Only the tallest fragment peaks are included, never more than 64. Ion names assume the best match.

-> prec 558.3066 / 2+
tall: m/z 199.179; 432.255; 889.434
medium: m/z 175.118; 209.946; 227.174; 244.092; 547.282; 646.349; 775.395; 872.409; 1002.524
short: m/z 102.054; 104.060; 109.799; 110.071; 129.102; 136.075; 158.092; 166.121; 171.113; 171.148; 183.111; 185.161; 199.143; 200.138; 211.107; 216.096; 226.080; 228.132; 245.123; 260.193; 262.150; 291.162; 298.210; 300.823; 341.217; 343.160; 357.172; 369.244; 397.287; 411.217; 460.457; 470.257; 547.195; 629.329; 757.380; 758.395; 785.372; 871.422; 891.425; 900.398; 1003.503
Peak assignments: 175.118 y(1) +R; 262.150 y(2) +S; 432.255 y(4) +GI; 547.282 y(5) +D; 646.349 y(6) +V; 775.395 y(7) +E; 889.434 y(8) +N; 1002.524 y(9) +I; 227.174 b(2) +II; 341.217 b(3) +N; 470.257 b(4) +E; 158.092 y(1)-NH3; 245.123 y(2)-NH3; 629.329 y(6)-NH3; 757.380 y(7)-H2O; 871.422 y(8)-H2O; 872.409 y(8)-NH3; 199.179 a(2); 171.113 int(GI); 200.138 int(IN-CO); 216.096 int(NE-CO); 226.080 int(NE-H2O); 228.132 int(IN); 244.092 int(NE); 343.160 int(NEV); 102.054 Imm-E
Best candidate: IINEVDGISR
How sure: 0.99
Modified residues: none; Backbone bonds with an ion: 8 of 9

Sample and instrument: Cleaved with trypsin. Tandem mass spectra were obtained on Q Exactive HF.